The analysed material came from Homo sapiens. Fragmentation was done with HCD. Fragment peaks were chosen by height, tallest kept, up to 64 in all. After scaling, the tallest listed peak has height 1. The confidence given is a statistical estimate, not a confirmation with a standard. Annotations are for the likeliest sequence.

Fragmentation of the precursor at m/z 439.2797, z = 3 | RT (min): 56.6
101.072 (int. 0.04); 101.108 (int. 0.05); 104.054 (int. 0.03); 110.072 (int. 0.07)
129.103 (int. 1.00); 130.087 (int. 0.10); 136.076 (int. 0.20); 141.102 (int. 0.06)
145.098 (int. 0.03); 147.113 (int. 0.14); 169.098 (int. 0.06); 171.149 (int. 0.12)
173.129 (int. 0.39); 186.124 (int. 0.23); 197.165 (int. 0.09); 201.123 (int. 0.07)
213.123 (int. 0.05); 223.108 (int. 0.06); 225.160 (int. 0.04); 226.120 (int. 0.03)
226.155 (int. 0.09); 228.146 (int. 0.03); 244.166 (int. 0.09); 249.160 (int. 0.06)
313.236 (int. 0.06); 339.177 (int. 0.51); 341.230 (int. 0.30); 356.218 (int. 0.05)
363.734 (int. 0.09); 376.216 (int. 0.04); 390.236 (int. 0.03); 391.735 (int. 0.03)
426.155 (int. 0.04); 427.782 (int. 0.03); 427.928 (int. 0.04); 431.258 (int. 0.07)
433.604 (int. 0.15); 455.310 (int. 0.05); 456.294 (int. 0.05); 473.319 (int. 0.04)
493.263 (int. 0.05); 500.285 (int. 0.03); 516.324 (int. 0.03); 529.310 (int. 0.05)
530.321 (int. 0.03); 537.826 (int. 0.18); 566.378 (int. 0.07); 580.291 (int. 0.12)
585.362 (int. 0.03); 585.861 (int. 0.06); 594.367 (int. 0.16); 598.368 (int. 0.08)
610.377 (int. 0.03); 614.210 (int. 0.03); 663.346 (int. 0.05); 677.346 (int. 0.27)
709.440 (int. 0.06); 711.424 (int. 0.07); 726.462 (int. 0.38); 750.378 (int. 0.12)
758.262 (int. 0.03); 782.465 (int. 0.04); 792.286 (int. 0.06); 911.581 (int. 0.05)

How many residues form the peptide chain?
Its length is 11 residues.

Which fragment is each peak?
y1+ +K 147.113 | y4+ +RVN 516.324 | y6+ +PI 726.462 | y6++ 363.734 | y7++ +K 427.782 | y8+ +G 911.581 | y8++ 456.294 | y9++ +Y 537.826 | y10++ +L 594.367 | b10++ 585.362 | y1-H2O+ 129.103 | y1-NH3+ 130.087 | y6-NH3+ 709.440 | y9-NH3++ 529.310 | b2-NH3+ 225.160 | a1+ 101.108 | p-NH3+++ 433.604 | Imm-Y 136.076

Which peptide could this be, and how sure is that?
KLYGKPIRVNK
Assignment confidence: 99%
Alternative assignments: none close

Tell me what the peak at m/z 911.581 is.
The signal at m/z 911.581 is annotated y8+: the last 8 residues (GKPIRVNK), charge 1+.

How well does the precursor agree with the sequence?
Computed m/z 439.2785, giving +2.8 ppm error.